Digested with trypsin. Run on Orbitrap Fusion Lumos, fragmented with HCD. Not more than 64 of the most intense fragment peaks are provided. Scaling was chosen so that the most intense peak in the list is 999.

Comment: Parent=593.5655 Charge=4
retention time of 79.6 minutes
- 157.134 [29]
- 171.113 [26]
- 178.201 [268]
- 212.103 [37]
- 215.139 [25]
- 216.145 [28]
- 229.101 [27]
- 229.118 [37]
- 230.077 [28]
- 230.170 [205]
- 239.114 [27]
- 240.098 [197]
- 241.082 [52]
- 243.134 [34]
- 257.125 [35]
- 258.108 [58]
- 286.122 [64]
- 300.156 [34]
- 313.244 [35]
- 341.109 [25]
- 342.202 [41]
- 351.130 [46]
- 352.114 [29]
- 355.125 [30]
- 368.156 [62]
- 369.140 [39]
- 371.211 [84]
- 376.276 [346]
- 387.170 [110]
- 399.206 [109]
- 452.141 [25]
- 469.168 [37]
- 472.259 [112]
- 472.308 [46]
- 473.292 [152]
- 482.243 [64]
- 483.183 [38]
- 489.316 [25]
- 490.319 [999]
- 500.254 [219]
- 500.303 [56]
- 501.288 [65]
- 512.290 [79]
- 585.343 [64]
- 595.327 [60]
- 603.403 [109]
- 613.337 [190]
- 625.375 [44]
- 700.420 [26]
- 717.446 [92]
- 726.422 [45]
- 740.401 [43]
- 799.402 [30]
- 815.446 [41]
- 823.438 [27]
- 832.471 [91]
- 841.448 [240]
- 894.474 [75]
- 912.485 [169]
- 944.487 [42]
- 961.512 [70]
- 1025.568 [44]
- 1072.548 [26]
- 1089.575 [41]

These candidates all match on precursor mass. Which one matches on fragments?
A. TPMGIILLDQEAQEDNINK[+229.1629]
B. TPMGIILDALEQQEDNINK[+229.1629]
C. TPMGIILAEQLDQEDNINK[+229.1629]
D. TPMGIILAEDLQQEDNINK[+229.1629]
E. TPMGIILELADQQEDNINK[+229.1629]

Best fit: B

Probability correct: 0.99
Assigned peaks: 376.276 y1 +K[+229.1629], 490.319 y2 +N, 603.403 y3 +I, 717.446 y4 +N, 832.471 y5 +D, 961.512 y6 +E, 1089.575 y7 +Q, 387.170 b4, 500.254 b5 +I, 613.337 b6 +I, 726.422 b7 +L, 841.448 b8 +D, 912.485 b9 +A, 1025.568 b10 +L, 472.308 y2-18, 473.292 y2-17, 700.420 y4-17, 815.446 y5-17, 944.487 y6-17, 472.259 y6-18^2+, 1072.548 y7-17, 482.243 b5-18, 595.327 b6-18, 823.438 b8-18, 894.474 b9-18, 171.113 a2, 585.343 a6, 215.139 internal LE-28, 229.101 internal PM, 229.118 internal LD, 230.077 internal DN, 240.098 internal EQ-18, 243.134 internal LE, 257.125 internal QQ, 258.108 internal EQ, 286.122 internal PMG, 300.156 internal LDA, 342.202 internal ILD, 399.206 internal PMGI, 512.290 internal PMGII, 625.375 internal PMGIIL, 230.170 intact tag